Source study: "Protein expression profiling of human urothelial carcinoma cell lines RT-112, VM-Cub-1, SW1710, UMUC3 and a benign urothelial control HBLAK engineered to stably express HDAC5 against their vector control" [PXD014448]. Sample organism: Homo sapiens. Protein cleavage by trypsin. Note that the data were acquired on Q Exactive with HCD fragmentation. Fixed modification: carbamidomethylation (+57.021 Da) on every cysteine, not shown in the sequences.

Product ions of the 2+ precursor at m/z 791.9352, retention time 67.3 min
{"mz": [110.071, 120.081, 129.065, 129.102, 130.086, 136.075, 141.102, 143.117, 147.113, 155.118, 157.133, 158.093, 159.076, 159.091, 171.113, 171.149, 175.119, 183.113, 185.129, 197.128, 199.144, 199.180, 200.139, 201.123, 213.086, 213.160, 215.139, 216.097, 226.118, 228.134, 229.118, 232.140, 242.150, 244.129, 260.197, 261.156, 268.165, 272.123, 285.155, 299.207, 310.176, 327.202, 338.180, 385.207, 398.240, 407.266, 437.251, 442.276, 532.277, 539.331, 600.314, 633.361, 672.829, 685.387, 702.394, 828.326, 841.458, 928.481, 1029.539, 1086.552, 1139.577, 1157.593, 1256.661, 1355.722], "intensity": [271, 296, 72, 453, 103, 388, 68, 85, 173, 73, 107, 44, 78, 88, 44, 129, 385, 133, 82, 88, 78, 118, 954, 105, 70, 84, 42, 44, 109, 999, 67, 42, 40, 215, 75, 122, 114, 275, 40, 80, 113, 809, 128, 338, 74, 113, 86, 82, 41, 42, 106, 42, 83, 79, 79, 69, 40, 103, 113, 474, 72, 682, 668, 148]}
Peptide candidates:
- NLVVAGTSQLYVYR 99%
Elemental formula: C72H115N19O21 | Calculated mass: 1581.8515 Da | Precursor mass error: +2.7 ppm | Cleavages seen: 11 of 13 | Neutral mass: 1581.856 Da | Order not fixed by the main ion series: N1-L2, Q9-L10
Annotated peaks: internal AG 129.07; Y immonium 136.08; internal VA-CO 143.12; y1-NH3+ 158.09; internal GT 159.08; internal VA 171.11; internal VV-CO 171.15; y1+ 175.12; internal VV 199.14; a2+ 200.14; internal LV 213.16; internal SQ 216.10; b2+ 228.13; internal QL 242.15; a3+ 299.21; b3-NH3+ 310.18; b3+ 327.20; y2+ 338.18; y3+ 437.25; y4+ 600.31; y6+ 841.46; y7+ 928.48; y8+ 1029.54; y9+ 1086.55; y10-H2O+ 1139.58; y10+ 1157.59; y11+ 1256.66; y12+ 1355.72